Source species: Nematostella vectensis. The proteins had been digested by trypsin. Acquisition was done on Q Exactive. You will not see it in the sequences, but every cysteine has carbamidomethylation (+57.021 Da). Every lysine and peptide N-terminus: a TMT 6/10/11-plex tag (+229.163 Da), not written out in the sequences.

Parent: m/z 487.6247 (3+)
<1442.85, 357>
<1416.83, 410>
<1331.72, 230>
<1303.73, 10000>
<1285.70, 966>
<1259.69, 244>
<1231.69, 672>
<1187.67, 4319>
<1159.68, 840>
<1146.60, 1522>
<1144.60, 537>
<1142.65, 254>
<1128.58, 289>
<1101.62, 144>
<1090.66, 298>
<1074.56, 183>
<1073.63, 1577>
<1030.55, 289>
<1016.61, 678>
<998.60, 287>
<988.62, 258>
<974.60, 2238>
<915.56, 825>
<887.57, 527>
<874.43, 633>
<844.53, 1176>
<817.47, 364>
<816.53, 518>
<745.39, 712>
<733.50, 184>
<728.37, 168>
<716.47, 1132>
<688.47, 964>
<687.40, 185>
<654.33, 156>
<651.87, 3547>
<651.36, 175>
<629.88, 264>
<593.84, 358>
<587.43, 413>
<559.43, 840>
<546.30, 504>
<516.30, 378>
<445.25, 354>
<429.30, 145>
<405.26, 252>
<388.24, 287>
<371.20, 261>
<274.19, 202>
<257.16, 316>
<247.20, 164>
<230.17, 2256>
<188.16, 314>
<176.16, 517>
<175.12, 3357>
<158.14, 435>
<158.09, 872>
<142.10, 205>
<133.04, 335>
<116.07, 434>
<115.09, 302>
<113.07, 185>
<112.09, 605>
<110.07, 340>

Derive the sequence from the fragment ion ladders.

The precursor, m/z 487.6247 with charge state 3+, has neutral mass 1459.852 Da.

We read the y series from the C-terminus, starting from water plus a proton (19.018):
y1 175.12: +156.10 = R
y2 274.19: +99.07 = V
y4 445.25: +171.06 = a gap that could be G + N
y5 546.30: +101.05 = T
y7 745.39: +199.09 = a gap that could be A + Q
y8 874.43: +129.04 = E
Last y ion to whole peptide (MH+): 586.43 = K(+229.16) with the terminal +229.16

b series | from N-terminus | start H+ (1.007):
b1 587.43: +586.42 = K(+229.16) with the terminal +229.16
b2 716.47: +129.04 = E
b3 844.53: +128.06 = Q
b4 915.56: +71.03 = A
b5 1016.61: +101.05 = T
b6 1073.63: +57.02 = G
b7 1187.67: +114.04 = N
Step from the last b ion to MH+ less water: 255.18 = a gap that could be R + V

For the matched peptide, KEQATGNVR, the calculated mass is 1459.851 Da.

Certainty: 0.99
Peak labels:
immonium R-NH3	112.09
y1-NH3	158.09
y1	175.12
cleaved tag	230.17
y2-NH3	257.16
y2	274.19
y3-NH3	371.20
y4	445.25
y5	546.30
a1	559.43
b1	587.43
a2	688.47
b2	716.47
y7-NH3	728.37
y7	745.39
a3	816.53
b3	844.53
y8	874.43
a4	887.57
b4	915.56
a5	988.62
b5-H2O	998.60
b5	1016.61
b6	1073.63
a7	1159.68
b7	1187.67